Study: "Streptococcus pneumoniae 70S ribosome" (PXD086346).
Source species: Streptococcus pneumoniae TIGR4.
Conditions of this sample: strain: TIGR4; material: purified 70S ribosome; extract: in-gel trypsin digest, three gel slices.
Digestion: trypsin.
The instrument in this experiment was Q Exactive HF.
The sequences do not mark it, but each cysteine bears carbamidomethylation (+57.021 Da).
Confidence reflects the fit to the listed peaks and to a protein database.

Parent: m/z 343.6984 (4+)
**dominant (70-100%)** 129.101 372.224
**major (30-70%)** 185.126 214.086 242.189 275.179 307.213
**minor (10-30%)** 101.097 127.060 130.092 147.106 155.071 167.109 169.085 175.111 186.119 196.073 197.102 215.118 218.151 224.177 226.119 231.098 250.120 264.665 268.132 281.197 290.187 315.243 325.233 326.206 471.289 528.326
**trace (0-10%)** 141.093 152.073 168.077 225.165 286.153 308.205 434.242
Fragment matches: none made
Likeliest peptide: no peptide assigned
Precursor neutral mass: 1370.764 Da